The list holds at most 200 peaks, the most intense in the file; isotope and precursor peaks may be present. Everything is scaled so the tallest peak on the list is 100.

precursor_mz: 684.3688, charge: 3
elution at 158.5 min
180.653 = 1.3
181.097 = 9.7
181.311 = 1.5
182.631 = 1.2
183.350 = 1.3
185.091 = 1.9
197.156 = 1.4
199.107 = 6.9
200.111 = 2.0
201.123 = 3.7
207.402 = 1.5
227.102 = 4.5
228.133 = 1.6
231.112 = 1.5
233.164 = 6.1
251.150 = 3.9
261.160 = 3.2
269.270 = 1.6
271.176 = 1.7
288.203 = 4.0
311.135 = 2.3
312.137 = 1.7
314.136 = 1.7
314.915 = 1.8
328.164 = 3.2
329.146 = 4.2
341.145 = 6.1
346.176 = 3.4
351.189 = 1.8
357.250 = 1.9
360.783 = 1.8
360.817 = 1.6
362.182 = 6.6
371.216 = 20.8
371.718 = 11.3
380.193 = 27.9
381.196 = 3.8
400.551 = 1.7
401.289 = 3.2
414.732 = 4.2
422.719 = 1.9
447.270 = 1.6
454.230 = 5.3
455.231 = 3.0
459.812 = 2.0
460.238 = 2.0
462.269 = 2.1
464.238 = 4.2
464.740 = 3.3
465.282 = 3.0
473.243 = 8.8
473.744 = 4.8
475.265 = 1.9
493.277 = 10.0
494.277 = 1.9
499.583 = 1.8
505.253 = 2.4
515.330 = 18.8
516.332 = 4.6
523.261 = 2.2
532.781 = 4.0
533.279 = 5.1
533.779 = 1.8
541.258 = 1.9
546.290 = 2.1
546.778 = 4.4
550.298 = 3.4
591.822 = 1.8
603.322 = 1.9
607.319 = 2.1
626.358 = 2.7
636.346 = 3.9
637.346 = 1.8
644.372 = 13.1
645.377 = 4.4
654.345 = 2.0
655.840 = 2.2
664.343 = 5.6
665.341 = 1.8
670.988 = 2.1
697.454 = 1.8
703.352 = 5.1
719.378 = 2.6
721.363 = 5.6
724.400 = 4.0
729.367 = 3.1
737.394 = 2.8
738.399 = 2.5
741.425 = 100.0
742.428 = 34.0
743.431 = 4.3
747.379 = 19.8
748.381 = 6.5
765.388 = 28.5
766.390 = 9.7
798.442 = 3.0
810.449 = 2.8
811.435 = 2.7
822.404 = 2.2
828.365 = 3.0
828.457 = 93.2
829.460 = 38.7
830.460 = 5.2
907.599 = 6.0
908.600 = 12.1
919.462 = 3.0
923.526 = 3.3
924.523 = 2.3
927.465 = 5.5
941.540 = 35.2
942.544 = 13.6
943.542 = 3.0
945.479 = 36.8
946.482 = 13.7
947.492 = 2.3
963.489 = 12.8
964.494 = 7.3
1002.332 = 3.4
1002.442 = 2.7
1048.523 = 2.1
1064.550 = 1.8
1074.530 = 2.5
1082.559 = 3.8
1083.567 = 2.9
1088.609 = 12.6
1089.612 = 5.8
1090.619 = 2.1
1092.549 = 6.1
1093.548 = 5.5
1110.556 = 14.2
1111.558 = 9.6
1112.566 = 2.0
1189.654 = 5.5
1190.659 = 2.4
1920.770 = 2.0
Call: ELHIGGGTPTFLSPENLIR
P(correct): 0.99
Mods: none
Theoretical neutral mass: 2050.0847 Da
Share of listed intensity explained: 86%
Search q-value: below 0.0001
Source protein: Coproporphyrinogen-III oxidase (hemN, Q8KFF5)
Location: 111-129
What each peak is:
mz,ion
741.425,y6
828.457,y7
829.460,y7+i
945.479,b10-H2O
941.540,y8
742.428,y6+i
765.388,b8
380.193,b3
371.216,y6^2
747.379,b8-H2O
515.330,y4
1110.556,b11
946.482,b10-H2O+i
942.544,y8+i
644.372,y5
963.489,b10
1088.609,y9
371.718,y6^2+i
493.277,b4
766.390,b8+i
181.097,internal TP-H2O
1111.558,b11+i
473.243,b10-H2O^2
964.494,b10+i
199.107,internal TP
362.182,b3-H2O
748.381,b8-H2O+i
1092.549,b11-H2O
341.145,internal PEN
233.164,internal FL-CO
1089.612,y9+i
664.343,b7
1189.654,y10
1093.548,b11-H2O+i
454.230,internal PENL
830.460,y7+2i
473.744,b10-H2O^2+i
516.332,y4+i
227.102,internal PE
546.778,b11-H2O^2
645.377,y5+i
743.431,y6+2i
414.732,y7^2
288.203,y2
724.400,y6-NH3
251.150,internal LH
636.346,a7
381.196,b3+i
1082.559,a11
201.123,internal LS
346.176,internal PTF
550.298,b5
923.526,y8-H2O
328.164,internal PTF-H2O
401.289,y3
261.160,internal FL
465.282,a4
455.231,internal PENL+i
943.542,y8+2i
1083.567,a11+i
737.394,a8
810.449,y7-H2O
626.358,y5-H2O
811.435,y7-NH3
738.399,a8+i
1190.659,y10+i
924.523,y8-H2O+i
947.492,b10-H2O+2i
655.840,b13^2
546.290,internal PTFLS
1090.619,y9+2i
607.319,b6
462.269,y8-H2O^2
1112.566,b11+2i
200.111,internal TP+i
422.719,b9-H2O^2
603.322,b12-H2O^2
494.277,b4+i
185.091,internal SP
475.265,b4-H2O
665.341,b7+i
637.346,a7+i
314.136,internal SPE
271.176,y2-NH3
228.133,internal NL

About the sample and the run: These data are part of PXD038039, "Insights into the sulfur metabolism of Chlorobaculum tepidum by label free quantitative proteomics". The sample was sourced from Chlorobaculum tepidum TLS. The digesting enzyme was trypsin. Fragmentation: HCD.